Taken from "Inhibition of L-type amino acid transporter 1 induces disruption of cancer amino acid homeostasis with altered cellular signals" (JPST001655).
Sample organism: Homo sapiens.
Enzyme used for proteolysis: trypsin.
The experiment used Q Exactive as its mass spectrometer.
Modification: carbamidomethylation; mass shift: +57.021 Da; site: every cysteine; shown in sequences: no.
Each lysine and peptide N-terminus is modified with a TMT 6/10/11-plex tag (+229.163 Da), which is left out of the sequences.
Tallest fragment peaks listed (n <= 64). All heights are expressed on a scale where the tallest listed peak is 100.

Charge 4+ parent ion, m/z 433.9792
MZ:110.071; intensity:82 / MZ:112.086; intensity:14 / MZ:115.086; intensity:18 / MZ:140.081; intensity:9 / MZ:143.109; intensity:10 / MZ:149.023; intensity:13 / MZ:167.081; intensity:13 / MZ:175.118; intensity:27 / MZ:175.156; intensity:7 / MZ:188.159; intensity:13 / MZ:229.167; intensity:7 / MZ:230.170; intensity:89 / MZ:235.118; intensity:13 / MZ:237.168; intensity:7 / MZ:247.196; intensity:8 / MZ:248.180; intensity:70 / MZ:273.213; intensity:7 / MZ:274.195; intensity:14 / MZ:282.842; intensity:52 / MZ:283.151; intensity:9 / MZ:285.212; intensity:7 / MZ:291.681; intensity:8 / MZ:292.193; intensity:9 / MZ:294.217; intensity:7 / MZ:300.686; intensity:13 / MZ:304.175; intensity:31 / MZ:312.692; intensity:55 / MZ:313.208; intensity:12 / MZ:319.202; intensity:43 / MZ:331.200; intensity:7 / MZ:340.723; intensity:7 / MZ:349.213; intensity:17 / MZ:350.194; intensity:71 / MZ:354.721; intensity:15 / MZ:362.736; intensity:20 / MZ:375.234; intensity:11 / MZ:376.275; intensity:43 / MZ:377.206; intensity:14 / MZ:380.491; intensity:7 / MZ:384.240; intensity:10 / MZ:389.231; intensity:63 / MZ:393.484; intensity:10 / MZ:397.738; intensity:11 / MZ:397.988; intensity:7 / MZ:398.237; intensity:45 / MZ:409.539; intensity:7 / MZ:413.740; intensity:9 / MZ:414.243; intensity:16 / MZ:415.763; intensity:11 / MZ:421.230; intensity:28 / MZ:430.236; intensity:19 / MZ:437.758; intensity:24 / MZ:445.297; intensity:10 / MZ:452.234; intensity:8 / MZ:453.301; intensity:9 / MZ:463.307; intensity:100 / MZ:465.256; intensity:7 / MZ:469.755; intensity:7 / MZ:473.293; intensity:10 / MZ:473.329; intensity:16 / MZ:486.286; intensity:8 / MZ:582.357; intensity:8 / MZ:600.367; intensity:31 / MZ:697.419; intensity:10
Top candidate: M(ox)PARAS(ph)PPHSK, confident
Modifications: oxidation on M1 and phosphorylation on S6
Chemical formula: C66[13C]8H124N19[15N]2O22PS
Calculated monoisotopic mass: 1731.8897 Da
Cleavages seen: 6 of 10
Source protein: Fibrosin-1-like protein (FBRSL1, Q9HCM7)
Organism: Homo sapiens
Precursor neutral mass: 1731.888 Da
Residues whose order the peaks leave open: P2-S6
Matched peaks: 376.275: y1 +K, 463.307: y2 +S, 600.367: y3 +H, 300.686: y3^2, 697.419: y4 +P, 349.213: y4^2, 397.738: y5^2 +P, 377.206: b1 +M(ox), 445.297: y2-H2O, 582.357: y3-H2O, 291.681: y3-H2O^2, 421.230: b6-H3PO4^2, 469.755: b7-H3PO4^2, 110.071: immonium H, 112.086: immonium R-NH3, 230.170: intact tag